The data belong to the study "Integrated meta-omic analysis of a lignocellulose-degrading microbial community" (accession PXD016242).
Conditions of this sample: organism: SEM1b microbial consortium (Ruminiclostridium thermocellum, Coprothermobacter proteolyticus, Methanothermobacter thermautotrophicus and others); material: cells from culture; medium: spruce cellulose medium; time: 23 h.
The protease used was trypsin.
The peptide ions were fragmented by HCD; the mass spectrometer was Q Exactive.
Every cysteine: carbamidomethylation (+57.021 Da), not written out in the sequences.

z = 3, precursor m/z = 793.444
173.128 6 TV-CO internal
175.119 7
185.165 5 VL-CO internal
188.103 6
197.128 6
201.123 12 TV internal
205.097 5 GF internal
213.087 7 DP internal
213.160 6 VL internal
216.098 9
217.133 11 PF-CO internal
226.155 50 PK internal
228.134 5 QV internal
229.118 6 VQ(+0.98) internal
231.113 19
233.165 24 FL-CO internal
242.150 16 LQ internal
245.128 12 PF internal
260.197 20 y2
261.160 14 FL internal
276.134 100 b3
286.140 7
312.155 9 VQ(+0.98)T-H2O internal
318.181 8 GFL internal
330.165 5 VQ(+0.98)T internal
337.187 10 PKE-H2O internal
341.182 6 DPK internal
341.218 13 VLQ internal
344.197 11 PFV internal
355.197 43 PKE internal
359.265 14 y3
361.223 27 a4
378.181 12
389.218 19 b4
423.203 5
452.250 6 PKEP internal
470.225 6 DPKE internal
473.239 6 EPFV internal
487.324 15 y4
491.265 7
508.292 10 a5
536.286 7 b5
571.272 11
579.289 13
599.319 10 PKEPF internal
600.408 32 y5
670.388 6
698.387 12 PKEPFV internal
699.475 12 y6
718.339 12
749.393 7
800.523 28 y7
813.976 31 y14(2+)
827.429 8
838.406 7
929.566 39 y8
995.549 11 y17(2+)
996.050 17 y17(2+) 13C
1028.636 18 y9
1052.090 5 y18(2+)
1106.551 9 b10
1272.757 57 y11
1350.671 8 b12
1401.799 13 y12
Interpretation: AGFLFTDPKEPFVQ(+0.98)TVLQVLK
Reliability: 99%
Next best: nothing close
PTMs: deamidation on Q14; Elemental formula: C114H176N24O31; Share of listed intensity explained: 85%; Backbone bonds with an ion: 14 of 20; Protein's organism: Coprothermobacter proteolyticus; Neutral mass: 2377.310 Da